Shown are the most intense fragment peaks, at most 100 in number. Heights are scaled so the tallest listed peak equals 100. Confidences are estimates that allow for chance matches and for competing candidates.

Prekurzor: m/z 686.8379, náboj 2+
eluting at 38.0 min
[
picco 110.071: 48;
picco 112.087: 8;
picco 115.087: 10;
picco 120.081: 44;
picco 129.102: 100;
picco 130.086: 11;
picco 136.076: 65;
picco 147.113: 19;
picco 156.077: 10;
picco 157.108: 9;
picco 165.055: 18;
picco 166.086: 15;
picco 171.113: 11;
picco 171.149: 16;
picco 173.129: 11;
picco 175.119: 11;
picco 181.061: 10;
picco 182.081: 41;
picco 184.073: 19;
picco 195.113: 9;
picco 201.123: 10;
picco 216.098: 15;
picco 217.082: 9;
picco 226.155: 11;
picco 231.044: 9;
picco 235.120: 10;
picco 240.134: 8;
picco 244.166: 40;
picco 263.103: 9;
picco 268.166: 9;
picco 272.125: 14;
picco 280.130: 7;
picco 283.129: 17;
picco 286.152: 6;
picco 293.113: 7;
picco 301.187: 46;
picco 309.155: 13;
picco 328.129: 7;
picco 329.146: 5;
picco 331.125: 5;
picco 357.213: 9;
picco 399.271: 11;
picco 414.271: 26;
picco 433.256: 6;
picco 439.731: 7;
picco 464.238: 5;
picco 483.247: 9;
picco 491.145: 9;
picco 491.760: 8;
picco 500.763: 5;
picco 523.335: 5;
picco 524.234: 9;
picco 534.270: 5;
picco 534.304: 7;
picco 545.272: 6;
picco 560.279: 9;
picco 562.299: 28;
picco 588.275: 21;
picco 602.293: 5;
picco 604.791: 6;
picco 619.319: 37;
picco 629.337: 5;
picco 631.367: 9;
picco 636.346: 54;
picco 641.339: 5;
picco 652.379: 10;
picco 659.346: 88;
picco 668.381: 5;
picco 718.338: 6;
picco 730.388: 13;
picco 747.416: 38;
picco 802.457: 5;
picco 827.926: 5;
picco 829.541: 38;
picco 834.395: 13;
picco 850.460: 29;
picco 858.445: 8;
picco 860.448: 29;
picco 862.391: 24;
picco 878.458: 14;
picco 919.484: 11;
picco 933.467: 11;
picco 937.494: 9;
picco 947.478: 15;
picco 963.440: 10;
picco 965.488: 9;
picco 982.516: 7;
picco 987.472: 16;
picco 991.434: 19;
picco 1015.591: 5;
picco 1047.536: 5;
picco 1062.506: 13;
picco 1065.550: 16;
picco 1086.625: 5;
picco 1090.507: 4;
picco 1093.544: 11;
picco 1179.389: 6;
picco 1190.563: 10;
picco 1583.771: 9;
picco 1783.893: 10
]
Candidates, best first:
1. RLYEGKMSQNF (prob. 99%)
Mods: none
Formula: C60H93N17O18S
Calculated mass: 1371.6605 Da
Mass error: +0.5 ppm
Bonds covered: 8 of 10
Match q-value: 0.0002
Organism: Homo sapiens
Precursor neutral mass: 1371.661 Da
Order taken from the database: R1-Y3
Fragment matches: 166.086 -> y1, 280.130 -> y2, 433.256 -> b3, 562.299 -> b4, 619.319 -> b5, 747.416 -> b6, 878.458 -> b7, 439.731 -> b7^2+, 965.488 -> b8, 483.247 -> b8^2+, 1093.544 -> b9, 263.103 -> y2-17, 545.272 -> b4-17, 602.293 -> b5-17, 730.388 -> b6-17, 860.448 -> b7-18, 947.478 -> b8-18, 1190.563 -> b10-17, 534.304 -> a4, 850.460 -> a7, 937.494 -> a8, 1065.550 -> a9, 112.087 -> immonium R-17, 120.081 -> immonium F, 136.076 -> immonium Y

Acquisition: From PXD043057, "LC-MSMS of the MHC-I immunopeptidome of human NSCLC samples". The sample originates from Homo sapiens. Conditions of this sample: material: lung tumor tissue; clinical group: non-small cell lung carcinoma; extract: MHC class I immunoprecipitation (W6/32), eluted peptides. These are peptides measured without any protease digest. Instrument: orbitrap.